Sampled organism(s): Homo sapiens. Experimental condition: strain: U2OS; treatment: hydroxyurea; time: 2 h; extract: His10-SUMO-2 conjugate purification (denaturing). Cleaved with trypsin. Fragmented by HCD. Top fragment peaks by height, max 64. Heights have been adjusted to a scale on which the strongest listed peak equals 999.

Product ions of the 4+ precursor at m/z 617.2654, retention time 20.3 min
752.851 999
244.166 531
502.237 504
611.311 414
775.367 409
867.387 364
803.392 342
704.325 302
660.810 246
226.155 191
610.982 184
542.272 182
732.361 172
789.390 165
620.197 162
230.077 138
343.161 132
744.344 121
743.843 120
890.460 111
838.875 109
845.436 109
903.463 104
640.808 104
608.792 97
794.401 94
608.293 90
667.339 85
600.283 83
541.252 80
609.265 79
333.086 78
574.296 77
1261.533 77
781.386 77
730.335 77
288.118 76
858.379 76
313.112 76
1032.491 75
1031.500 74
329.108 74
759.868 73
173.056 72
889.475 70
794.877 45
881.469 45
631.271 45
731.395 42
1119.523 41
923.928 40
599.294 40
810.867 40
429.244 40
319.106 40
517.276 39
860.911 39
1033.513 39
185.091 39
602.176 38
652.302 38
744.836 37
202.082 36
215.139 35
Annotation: 173.06 [b2], 185.09 [PS internal], 202.08 [SN internal], 226.16 [y2-H2O], 230.08 [GGD internal], 244.17 [y2], 288.12 [SAE internal], 319.11 [C(+57.02)SA internal], 333.09 [b3], 343.16 [LGGD internal], 502.24 [y13^3], 541.25 [y4], 608.29 [y10-H2O^2], 608.79 [y10-H2O^2 isotope], 620.20 [b6], 652.30 [y11-NH3^2], 660.81 [y11^2], 704.33 [y12^2], 743.84 [y13-H2O^2], 744.34 [y13-NH3^2], 752.85 [y13^2], 775.37 [y6], 838.88 [y15^2], 858.38 [y16-H2O^2], 867.39 [y16^2], 903.46 [y7], 923.93 [y17^2]
Plausible peptides:
1. GDC(+57.02)SAELGGDPSSNSEKPHC(+57.02)HPK (prob. 0.99)
Molecular formula: C98H152N32O39S2
Calculated mass: 2465.0336 Da
Mass error: -0.4 ppm
Intensity explained: 60%
Source protein: Zinc finger protein Rlf (RLF, Q13129)
Position in protein: 1225-1247
Taxon: Homo sapiens
Neutral mass: 2465.032 Da